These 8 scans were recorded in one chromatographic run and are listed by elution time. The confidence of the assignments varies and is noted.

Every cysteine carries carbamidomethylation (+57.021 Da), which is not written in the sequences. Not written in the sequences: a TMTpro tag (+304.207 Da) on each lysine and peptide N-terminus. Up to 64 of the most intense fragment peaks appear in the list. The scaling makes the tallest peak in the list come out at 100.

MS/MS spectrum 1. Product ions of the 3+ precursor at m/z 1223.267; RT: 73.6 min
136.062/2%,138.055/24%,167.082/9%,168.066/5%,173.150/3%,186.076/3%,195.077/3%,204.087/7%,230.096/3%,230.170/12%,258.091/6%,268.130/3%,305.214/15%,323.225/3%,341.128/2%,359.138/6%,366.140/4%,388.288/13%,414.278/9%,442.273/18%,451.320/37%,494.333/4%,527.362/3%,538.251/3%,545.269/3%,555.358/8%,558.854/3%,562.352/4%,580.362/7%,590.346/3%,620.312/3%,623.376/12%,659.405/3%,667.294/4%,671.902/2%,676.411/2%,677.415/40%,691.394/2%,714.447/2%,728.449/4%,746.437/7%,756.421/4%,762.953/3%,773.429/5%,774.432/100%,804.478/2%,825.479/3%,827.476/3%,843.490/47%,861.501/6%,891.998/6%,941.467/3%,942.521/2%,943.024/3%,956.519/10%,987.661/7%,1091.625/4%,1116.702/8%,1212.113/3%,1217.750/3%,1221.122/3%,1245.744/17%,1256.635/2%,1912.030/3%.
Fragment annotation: 451.320 [y1+ +K] | 580.362 [y2+ +E] | 677.415 [y3+ +P] | 941.467 [y5+ +PS(ph)] | 442.273 [b1+ +H] | 555.358 [b2+ +I] | 987.661 [b3+ +K] | 494.333 [b3++] | 1116.702 [b4+ +E] | 558.854 [b4++] | 1245.744 [b5+ +E] | 623.376 [b5++] | 671.902 [b6++ +P] | 728.449 [b7++ +L] | 562.352 [y2-H2O+] | 659.405 [y3-H2O+] | 746.437 [y4-H3PO4+] | 843.490 [y5-H3PO4+] | 762.953 [b8-H3PO4++] | 827.476 [b9-H3PO4++] | 891.998 [b10-H3PO4++] | 1912.030 [b11-H3PO4+] | 956.519 [b11-H3PO4++] | 414.278 [a1+] | 527.362 [a2+] | 1217.750 [a5+] | 230.096 [int(PC-CO)] | 258.091 [int(PC)] | 341.128 [int(PCT-H2O)] | 359.138 [int(PCT)] | 691.394 [int(KEE)] | 804.478 [int(IKEE)] | 305.214 [intact tag]
Ranked matches:
#1 HIKEEPLS(ph)EEEPCTSTAVPS(ph)PEK as its M+1 isotope, probability 99%
Explained intensity: 56%

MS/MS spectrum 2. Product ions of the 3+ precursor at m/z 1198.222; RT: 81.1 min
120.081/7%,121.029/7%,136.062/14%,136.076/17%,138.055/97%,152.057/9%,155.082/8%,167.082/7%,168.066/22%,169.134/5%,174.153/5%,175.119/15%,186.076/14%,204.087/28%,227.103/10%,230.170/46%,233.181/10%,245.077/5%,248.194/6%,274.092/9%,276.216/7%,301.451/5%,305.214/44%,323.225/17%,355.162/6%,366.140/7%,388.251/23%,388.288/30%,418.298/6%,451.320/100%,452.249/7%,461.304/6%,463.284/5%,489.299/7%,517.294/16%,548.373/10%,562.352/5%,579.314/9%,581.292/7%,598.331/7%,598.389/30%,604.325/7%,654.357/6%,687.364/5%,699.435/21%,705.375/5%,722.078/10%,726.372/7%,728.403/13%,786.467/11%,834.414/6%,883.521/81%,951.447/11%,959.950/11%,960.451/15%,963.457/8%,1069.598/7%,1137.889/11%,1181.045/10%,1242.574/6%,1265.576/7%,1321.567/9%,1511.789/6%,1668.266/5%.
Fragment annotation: 451.320 [y1+ +K] | 598.389 [y2+ +F] | 699.435 [y3+ +T] | 786.467 [y4+ +S] | 883.521 [y5+ +P] | 1069.598 [y6+ +W] | 452.249 [b1+ +M(ox)] | 581.292 [b2+ +E] | 834.414 [y12-NH3++] | 517.294 [b2-CH4SO+] | 355.162 [int(PEQ)] | 120.081 [imm(F)] | 305.214 [intact tag]
Ranked matches:
#1 M(ox)ES(ph)TEENEDRLATSSPEQSWPSTFK as its M+2 isotope, probability 40%
#2 M(ox)EST(ph)EENEDRLATSSPEQSWPSTFK as its M+2 isotope, probability 25%
#3 M(ox)ESTEENEDRLATSS(ph)PEQSWPSTFK as its M+2 isotope, probability 10%
Too few site-determining ions to place the modification firmly.

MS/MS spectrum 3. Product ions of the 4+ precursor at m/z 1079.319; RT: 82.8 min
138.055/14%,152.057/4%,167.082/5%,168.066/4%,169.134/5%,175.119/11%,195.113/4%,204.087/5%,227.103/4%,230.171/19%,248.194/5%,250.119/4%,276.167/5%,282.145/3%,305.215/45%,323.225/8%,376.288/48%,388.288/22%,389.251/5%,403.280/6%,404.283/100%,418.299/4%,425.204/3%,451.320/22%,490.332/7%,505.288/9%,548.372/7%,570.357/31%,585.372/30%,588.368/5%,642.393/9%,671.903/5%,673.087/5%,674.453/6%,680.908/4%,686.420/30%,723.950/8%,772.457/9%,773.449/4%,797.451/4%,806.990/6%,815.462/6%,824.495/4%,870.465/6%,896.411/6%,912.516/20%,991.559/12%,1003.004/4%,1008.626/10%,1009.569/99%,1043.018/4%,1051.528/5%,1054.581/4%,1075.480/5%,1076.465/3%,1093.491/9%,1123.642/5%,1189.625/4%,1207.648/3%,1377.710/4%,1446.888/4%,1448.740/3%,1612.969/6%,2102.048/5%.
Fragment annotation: 175.119 [y1+ +R] | 276.167 [y2+ +T] | 389.251 [y3+ +L] | 585.372 [y5+ +PV] | 686.420 [y6+ +T] | 815.462 [y7+ +E] | 912.516 [y8+ +P] | 1009.569 [y9+ +P] | 505.288 [y9++] | 404.283 [b1+ +V] | 797.451 [y7-H2O+] | 991.559 [y9-H2O+] | 1377.710 [y13-H3PO4+] | 1448.740 [y14-H3PO4+] | 1003.004 [y20-H3PO4++] | 2102.048 [y21-H3PO4+] | 1051.528 [y21-H3PO4++] | 570.357 [b3-H3PO4+] | 671.903 [b7-H3PO4++] | 1008.626 [b11-H3PO4++] | 376.288 [a1+] | 1054.581 [precursor-H3PO4++++] | 195.113 [int(PP)] | 227.103 [int(PE)] | 282.145 [int(PPS)] | 425.204 [int(PPET)] | 490.332 [int(GK)] | 674.453 [int(AIGK)] | 773.449 [int(PKQD)] | 305.215 [intact tag]
Ranked matches:
#1 VPS(ph)PKQDAIGKPPPSSTSAGNQS(ph)PPETPVLTR as its M+1 isotope, probability 80%

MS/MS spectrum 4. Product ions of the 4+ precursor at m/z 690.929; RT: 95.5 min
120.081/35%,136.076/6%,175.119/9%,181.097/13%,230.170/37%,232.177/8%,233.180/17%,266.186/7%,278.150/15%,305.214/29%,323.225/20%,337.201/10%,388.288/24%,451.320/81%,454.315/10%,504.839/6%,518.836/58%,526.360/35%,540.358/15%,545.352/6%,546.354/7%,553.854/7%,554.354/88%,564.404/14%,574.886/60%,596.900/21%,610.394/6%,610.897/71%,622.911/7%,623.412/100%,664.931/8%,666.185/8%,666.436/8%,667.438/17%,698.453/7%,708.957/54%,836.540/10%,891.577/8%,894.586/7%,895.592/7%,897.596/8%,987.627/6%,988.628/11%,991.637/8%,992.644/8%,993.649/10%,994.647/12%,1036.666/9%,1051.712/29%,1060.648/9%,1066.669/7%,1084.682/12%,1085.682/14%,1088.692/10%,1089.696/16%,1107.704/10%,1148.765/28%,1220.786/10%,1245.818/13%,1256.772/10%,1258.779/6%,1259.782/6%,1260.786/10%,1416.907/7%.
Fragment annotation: 451.320 [y1+ +K] | 1051.712 [y4+ +PAK] | 526.360 [y4++] | 1148.765 [y5+ +P] | 574.886 [y5++] | 1245.818 [y6+ +P] | 623.412 [y6++] | 454.315 [b3++ +GKL] | 1036.666 [b4+ +E] | 518.836 [b4++] | 1107.704 [b5+ +A] | 554.354 [b5++] | 1220.786 [b6+ +I] | 610.897 [b6++] | 667.438 [b7++ +I] | 664.931 [y7-H3PO4++] | 1089.696 [b5-H2O+] | 545.352 [b5-H2O++] | 1416.907 [b8-H3PO4+] | 708.957 [b8-H3PO4++] | 666.185 [precursor-H3PO4++++] | 698.453 [int(PPAK)] | 305.214 [intact tag] | 666.436 [precursor-H3PO4++++ 13C]
Ranked matches:
#1 GKLEAIIT(ph)PPPAKK as its M+1 isotope, probability 99%
Explained intensity: 62%

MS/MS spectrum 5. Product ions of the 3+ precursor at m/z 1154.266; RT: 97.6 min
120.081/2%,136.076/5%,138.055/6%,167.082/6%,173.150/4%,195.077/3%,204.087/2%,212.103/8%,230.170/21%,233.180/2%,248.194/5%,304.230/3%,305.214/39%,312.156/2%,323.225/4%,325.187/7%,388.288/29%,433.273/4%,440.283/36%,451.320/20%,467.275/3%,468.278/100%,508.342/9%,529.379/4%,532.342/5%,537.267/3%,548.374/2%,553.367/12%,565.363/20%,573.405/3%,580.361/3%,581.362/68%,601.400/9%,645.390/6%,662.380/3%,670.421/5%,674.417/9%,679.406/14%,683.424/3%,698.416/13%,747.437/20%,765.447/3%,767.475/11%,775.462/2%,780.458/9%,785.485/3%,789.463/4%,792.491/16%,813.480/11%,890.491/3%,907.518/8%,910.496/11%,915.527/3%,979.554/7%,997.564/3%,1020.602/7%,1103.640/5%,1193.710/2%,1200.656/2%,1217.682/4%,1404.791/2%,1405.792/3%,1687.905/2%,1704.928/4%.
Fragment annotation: 451.320 [y1+ +K] | 508.342 [y2+ +G] | 565.363 [y3+ +G] | 679.406 [y4+ +N] | 792.491 [y5+ +L] | 907.518 [y6+ +D] | 1020.602 [y7+ +L] | 468.278 [b1+ +Y] | 581.362 [b2+ +L] | 662.380 [y4-NH3+] | 775.462 [y5-NH3+] | 890.491 [y6-NH3+] | 1103.640 [y8-H3PO4+] | 1217.682 [y9-H3PO4+] | 1704.928 [y13-H3PO4+] | 747.437 [b4-H3PO4+] | 915.527 [b6-H3PO4+] | 674.417 [b7-H3PO4++] | 780.458 [b9-H3PO4++] | 440.283 [a1+] | 553.367 [a2+] | 212.103 [int(PN)] | 325.187 [int(PNL)] | 537.267 [int(PDPNL)] | 601.400 [int(PAK)] | 645.390 [int(KPD)] | 813.480 [int(PAKPD)] | 136.076 [imm(Y)] | 305.214 [intact tag]
Ranked matches:
#1 YLPS(ph)PAKPDPNLYNT(ph)LDLNGGK as its M+1 isotope, probability 98%
Explained intensity: 71%

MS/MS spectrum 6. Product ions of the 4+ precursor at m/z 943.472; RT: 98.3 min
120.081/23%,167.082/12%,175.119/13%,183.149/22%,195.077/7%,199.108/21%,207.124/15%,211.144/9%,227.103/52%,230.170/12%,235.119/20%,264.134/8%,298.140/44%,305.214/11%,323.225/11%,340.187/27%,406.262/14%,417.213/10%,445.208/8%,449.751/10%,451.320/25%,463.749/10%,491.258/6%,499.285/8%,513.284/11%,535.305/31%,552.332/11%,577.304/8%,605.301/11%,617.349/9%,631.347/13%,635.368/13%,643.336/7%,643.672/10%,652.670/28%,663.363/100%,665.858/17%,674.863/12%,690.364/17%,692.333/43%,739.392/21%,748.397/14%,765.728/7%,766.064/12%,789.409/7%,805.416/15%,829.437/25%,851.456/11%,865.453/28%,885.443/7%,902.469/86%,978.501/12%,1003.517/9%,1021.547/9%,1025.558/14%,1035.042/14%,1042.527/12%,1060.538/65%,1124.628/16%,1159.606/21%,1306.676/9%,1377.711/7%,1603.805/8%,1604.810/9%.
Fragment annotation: 175.119 [y1+ +R] | 491.258 [y4+ +TSQ] | 605.301 [y5+ +N] | 692.333 [y6+ +S] | 805.416 [y7+ +I] | 902.469 [y8+ +P] | 1003.517 [y9+ +T] | 1060.538 [y10+ +G] | 1159.606 [y11+ +V] | 1306.676 [y12+ +F] | 1377.711 [y13+ +A] | 1603.805 [y15+ +PE] | 406.262 [b1+ +T] | 535.305 [b2+ +E] | 663.363 [b3+ +Q] | 885.443 [y8-NH3+] | 1042.527 [y10-H2O+] | 829.437 [b5-H3PO4+] | 1025.558 [b7-H3PO4+] | 1124.628 [b8-H3PO4+] | 631.347 [b9-H3PO4++] | 674.863 [b10-H3PO4++] | 748.397 [b11-H3PO4++] | 865.453 [b13-H3PO4++] | 978.501 [b15-H3PO4++] | 1035.042 [b16-H3PO4++] | 635.368 [a3+] | 183.149 [int(LP-CO)] | 199.108 [int(TP)] | 207.124 [int(PH-CO)] | 211.144 [int(LP)] | 227.103 [int(PE)] | 235.119 [int(PH)] | 298.140 [int(PEA)] | 340.187 [int(PEL)] | 445.208 [int(PEAF)] | 120.081 [imm(F)] | 305.214 [intact tag] | 1604.810 [y15+ 13C]
Ranked matches:
#1 TEQPS(ph)PVVHSFPHPELPEAFVGTPISNTSQR as its M+1 isotope, probability 99%
Explained intensity: 75%

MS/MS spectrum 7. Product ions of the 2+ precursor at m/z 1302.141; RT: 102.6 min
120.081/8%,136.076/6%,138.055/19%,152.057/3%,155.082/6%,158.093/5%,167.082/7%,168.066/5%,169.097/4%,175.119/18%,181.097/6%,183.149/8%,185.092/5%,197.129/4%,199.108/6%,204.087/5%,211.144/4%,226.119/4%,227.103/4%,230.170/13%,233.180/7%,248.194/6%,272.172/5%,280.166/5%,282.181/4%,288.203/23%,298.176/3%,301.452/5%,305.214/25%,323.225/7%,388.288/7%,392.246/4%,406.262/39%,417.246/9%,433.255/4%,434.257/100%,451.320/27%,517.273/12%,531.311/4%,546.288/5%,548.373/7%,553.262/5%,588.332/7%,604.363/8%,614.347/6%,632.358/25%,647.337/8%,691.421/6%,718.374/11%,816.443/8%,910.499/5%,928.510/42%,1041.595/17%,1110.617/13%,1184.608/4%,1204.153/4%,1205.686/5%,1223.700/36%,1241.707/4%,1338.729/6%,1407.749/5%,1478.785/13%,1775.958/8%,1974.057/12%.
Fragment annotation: 175.119 [y1+ +R] | 288.203 [y2+ +L] | 417.246 [y3+ +E] | 434.257 [b1+ +E] | 531.311 [b2+ +P] | 632.358 [b3+ +T] | 816.443 [b5+ +PS] | 158.093 [y1-NH3+] | 910.499 [y8-NH3+] | 614.347 [b3-H2O+] | 1184.608 [b9-H3PO4+] | 406.262 [a1+] | 604.363 [a3+] | 280.166 [int(PSI-H2O)] | 282.181 [int(PIA)] | 298.176 [int(PSI)] | 305.214 [intact tag]
Ranked matches:
#1 EPTPSIAS(ph)DIS(ph)LPIATQELR as its M+1 isotope, probability 50%
#2 EPTPSIASDIS(ph)LPIAT(ph)Q(deam)ELR, probability 20%

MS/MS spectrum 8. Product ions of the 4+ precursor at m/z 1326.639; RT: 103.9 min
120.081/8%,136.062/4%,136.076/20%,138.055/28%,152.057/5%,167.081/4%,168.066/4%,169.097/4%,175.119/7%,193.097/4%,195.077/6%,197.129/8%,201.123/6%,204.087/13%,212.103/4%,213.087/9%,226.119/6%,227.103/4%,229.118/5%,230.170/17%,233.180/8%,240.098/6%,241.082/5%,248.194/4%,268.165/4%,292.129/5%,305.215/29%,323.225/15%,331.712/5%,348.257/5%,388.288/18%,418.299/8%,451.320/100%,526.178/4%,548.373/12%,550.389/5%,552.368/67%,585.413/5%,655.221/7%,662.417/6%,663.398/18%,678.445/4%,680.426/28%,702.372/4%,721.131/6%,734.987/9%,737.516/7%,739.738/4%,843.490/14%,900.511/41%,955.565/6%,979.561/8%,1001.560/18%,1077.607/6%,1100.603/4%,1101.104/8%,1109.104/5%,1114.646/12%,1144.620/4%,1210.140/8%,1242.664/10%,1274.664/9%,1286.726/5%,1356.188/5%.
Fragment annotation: 451.320 [y1+ +K] | 552.368 [y2+ +T] | 680.426 [y3+ +Q] | 843.490 [y4+ +Y] | 900.511 [y5+ +G] | 1001.560 [y6+ +T] | 1114.646 [y7+ +L] | 1286.726 [y9+ +TA] | 737.516 [b1+ +K] | 585.413 [b2++ +K] | 678.445 [b4++ +GE] | 734.987 [b5++ +L] | 979.561 [b9++] | 1101.104 [b11++ +QD] | 1210.140 [b13++ +AM(ox)] | 1274.664 [b14++ +E] | 1356.188 [b15++ +Y] | 662.417 [y3-H2O+] | 663.398 [y3-NH3+] | 331.712 [y3-H2O++] | 201.123 [int(EV-CO)] | 229.118 [int(EV)] | 292.129 [int(YQ)] | 136.076 [imm(Y)] | 305.215 [intact tag]
Ranked matches:
#1 KKGELMENDQDAM(ox)EYS(ph)S(ph)EEEEVDLQTALTGYQTK as its M+1 isotope, probability 40%
#2 KKGELM(ox)ENDQDAMEYS(ph)S(ph)EEEEVDLQTALTGYQTK as its M+1 isotope, probability 40%
#3 KKGELMENDQDAM(ox)EY(ph)SS(ph)EEEEVDLQTALTGYQTK as its M+1 isotope, probability 5%
#4 KKGELMENDQDAM(ox)EY(ph)S(ph)SEEEEVDLQTALTGYQTK as its M+1 isotope, probability 5%
Too few site-determining ions to place the modification firmly.

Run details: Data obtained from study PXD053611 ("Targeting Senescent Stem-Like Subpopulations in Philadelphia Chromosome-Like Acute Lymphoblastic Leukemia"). Species: Mus musculus. Sample conditions: run type: fraction series; material: leukemia cells from xenograft; health: CRLF2-rearranged Ph-like B-cell acute lymphoblastic leukemia; treatment: ruxolitinib in vivo; extract: TiO2 phosphopeptide enrichment; mixed channels: ruxolitinib 0, 3, 7, 28, 56 days in two xenograft models; fraction: 15. The protein sample was treated with trypsin for digestion. The spectra come from Q Exactive HF, and fragmentation was by HCD.